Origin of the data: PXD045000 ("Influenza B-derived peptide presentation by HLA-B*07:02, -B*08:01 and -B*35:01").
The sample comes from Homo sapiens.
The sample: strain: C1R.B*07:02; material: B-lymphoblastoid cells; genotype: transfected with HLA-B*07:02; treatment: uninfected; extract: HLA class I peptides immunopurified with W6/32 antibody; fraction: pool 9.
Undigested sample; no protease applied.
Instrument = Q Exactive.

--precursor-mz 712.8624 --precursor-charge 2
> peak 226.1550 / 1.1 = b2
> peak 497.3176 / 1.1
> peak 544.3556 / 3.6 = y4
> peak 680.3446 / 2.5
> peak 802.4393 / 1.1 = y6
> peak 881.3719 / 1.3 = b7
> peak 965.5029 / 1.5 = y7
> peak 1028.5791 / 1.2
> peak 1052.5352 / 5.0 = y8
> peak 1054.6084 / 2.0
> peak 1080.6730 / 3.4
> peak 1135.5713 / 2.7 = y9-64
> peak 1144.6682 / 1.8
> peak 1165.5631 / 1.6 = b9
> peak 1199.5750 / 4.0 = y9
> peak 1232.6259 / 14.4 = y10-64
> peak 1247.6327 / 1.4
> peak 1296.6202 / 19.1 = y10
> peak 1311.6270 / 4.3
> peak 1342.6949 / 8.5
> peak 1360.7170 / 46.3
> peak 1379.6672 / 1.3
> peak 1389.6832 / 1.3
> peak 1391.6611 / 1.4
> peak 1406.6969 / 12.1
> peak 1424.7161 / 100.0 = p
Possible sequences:
1) KPM[Oxidation]SYEEKRQL 99%
Elemental formula: C61H101N17O20S
Monoisotopic mass: 1423.7130 Da
Mass error: -1.9 ppm
Intensity explained: 64%
Bonds covered: 7 of 10
Source protein: Bromodomain-containing protein 4 (BRD4, O60885)
Organism: Homo sapiens
Neutral mass: 1423.710 Da
Residues whose order the peaks leave open: K8-R9, Q10-L11